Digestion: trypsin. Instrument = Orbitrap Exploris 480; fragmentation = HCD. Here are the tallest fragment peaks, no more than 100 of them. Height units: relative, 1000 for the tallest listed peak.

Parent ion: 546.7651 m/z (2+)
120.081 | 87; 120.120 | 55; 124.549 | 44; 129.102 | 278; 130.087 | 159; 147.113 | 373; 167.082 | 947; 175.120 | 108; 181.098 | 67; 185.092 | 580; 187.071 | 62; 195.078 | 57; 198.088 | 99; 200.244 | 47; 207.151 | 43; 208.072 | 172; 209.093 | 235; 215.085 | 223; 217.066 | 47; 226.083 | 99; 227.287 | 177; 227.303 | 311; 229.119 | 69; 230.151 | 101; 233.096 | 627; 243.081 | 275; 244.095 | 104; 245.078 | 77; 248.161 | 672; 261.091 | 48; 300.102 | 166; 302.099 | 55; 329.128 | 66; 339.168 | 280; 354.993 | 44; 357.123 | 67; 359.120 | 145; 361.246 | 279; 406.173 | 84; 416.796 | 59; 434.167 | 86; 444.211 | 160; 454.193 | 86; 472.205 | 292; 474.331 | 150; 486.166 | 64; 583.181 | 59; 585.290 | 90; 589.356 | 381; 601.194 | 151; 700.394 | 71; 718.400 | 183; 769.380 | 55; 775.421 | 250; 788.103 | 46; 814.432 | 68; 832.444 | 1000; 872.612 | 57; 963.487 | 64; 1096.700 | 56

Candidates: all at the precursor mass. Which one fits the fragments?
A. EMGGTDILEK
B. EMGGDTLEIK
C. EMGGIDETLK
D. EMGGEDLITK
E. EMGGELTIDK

The answer is D, EMGGEDLITK.

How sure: 0.99
Matched peaks: {"y1-18": 129.10, "y1-17": 130.09, "y1": 147.11, "GE internal": 187.07, "GGE-18 internal": 226.08, "DL internal": 229.12, "y2-18": 230.15, "a2": 233.10, "b2-18": 243.08, "GGE internal": 244.10, "ED internal": 245.08, "y2": 248.16, "b2": 261.09, "b3-18": 300.10, "GED internal": 302.10, "b4-18": 357.12, "GGED internal": 359.12, "y3": 361.25, "y4": 474.33, "b5-18": 486.17, "y5": 589.36, "b6-18": 601.19, "y6-18": 700.39, "y6": 718.40, "y7": 775.42, "y8-18": 814.43, "y8": 832.44, "y9": 963.49}